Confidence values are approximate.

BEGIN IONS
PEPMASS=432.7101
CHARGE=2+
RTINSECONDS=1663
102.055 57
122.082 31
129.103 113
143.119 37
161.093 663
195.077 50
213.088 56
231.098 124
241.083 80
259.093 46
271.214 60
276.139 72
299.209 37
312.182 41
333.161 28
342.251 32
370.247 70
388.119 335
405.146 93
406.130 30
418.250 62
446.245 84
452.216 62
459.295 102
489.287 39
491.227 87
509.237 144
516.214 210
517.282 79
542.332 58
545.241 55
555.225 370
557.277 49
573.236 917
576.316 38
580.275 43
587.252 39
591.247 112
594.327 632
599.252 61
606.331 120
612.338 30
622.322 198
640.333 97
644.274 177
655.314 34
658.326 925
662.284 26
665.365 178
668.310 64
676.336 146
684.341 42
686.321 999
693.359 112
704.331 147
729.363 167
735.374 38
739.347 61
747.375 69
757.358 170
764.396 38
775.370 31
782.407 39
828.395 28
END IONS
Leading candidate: EEM[+15.9949]KGIAA, probability 0.99
Theoretical neutral mass: 863.4059 Da; Share of listed intensity explained: 52%; Bond coverage: 6 of 7; Protein: Acid ceramidase (ASAH1, Q13510); Position in protein: 114-121; Observed mass: 863.406 Da
Peak annotations:
102.06  a1+
161.09  y2+
231.10  a2+
241.08  b2-H2O+
259.09  b2+
276.14  M[+15.9949]K internal
299.21  KGI internal
333.16  M[+15.9949]KG internal
370.25  KGIA internal
388.12  b3-H2O+
406.13  b3+
446.25  M[+15.9949]KGI internal
459.30  y5+
516.21  b4-H2O+
542.33  y6-CH4SO+
573.24  b5-H2O+
591.25  b5+
606.33  y6+
640.33  b6-CH4SO+
676.34  a6+
686.32  b6-H2O+
704.33  b6+
735.37  y7+
747.38  a7+
757.36  b7-H2O+
775.37  b7+

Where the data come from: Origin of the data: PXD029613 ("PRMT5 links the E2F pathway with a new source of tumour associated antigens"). Biological source: Homo sapiens. Experimental condition: strain: HCT116; material: colon cancer cells. Protease digestion: not performed. Instrument: Orbitrap Fusion Lumos.